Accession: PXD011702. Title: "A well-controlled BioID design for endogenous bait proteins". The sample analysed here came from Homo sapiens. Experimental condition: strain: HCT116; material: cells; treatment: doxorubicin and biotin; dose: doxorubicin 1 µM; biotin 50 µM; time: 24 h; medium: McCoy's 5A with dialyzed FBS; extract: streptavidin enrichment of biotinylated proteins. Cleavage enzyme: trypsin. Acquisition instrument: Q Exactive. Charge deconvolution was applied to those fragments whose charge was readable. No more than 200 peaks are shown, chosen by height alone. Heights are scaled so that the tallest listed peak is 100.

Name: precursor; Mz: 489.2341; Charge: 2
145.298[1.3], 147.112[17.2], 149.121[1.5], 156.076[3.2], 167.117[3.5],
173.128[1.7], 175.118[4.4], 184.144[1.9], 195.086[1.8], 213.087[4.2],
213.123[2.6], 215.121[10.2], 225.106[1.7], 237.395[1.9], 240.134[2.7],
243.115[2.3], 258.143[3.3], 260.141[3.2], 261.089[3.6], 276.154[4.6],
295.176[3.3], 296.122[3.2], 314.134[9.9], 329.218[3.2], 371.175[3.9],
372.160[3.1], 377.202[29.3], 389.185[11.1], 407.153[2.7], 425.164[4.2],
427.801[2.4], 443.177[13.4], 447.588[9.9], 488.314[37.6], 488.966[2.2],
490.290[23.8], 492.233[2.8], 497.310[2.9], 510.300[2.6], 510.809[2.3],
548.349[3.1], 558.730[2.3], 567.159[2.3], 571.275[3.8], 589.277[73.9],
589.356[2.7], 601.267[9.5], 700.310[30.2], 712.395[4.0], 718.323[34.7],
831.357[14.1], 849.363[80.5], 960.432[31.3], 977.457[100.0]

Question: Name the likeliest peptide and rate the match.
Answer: KMEPDTEK
Probability correct: 0.99
Next best: none close

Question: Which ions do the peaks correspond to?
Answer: y1 (147.112), internal PD (213.087), b2-NH3 (243.115), y2-H2O (258.143), b2 (260.141), internal ME (261.089), y2 (276.154), internal PDT-H2O (296.122), internal PDT (314.134), b3-H2O (371.175), b3-NH3 (372.160), y3 (377.202), b3 (389.185), internal EPDT (443.177), y4 (492.233), y5-H2O (571.275), y5 (589.277), b5 (601.267), y6-H2O (700.310), y6 (718.323), b7 (831.357), y7 (849.363), p (977.457)

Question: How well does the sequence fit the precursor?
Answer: The computed m/z is 489.2341; the error is therefore +0.1 ppm.

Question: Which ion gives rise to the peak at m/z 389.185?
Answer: Identity of m/z 389.185: b3 - the first 3 residues (KME), charge 1+.

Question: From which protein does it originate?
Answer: E3 ubiquitin-protein ligase RBBP6 (RBBP6, Q7Z6E9), residues 1183 to 1190.